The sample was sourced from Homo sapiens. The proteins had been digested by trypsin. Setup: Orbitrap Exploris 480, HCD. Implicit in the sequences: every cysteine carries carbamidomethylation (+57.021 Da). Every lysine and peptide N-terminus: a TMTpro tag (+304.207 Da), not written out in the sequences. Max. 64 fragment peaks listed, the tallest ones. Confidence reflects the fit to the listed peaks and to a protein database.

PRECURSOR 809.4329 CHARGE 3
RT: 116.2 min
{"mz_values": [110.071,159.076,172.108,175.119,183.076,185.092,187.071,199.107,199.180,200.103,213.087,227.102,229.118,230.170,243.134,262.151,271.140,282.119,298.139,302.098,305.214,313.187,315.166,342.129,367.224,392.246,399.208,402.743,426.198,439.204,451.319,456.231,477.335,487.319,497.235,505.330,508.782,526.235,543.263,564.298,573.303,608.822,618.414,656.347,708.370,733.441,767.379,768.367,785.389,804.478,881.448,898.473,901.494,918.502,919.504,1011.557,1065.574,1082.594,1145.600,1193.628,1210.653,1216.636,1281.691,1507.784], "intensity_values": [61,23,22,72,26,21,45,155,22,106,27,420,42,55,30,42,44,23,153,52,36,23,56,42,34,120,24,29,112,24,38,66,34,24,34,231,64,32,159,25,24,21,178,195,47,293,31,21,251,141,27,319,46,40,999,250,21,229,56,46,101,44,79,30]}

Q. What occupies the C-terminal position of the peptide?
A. Arginine, i.e. R.

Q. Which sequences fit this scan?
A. {"SILDADPEAQALLEISGHSR": "confident, 99%"}

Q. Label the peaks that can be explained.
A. 110.071 is imm. H | 159.076 is int. DA-CO | 172.108 is int. AQ-CO | 175.119 is y1 | 185.092 is int. DP-CO | 187.071 is int. DA | 199.107 is int. PE-CO | 200.103 is int. AQ | 213.087 is int. DP | 227.102 is int. PE | 229.118 is int. LD | 243.134 is int. LE | 262.151 is y2 | 271.140 is int. AQA | 282.119 is int. SGH | 298.139 is int. PEA | 302.098 is int. DAD | 305.214 is tag ion | 313.187 is int. QAL | 342.129 is int. DPE | 392.246 is b1 | 399.208 is y3 | 426.198 is int. PEAQ | 439.204 is y4-NH3 | 456.231 is y4 | 477.335 is a2 | 487.319 is b2-H2O | 497.235 is int. PEAQA | 505.330 is b2 | 526.235 is y5-NH3 | 543.263 is y5 | 618.414 is b3 | 656.347 is y6 | 733.441 is b4 | 767.379 is y7-H2O | 768.367 is y7-NH3 | 785.389 is y7 | 804.478 is b5 | 881.448 is y8-NH3 | 898.473 is y8 | 901.494 is b6-H2O | 919.504 is b6 | 1011.557 is y9 | 1065.574 is y10-NH3 | 1082.594 is y10 | 1145.600 is b8 | 1193.628 is y11-NH3 | 1210.653 is y11 | 1216.636 is b9 | 1281.691 is y12 | 1507.784 is y14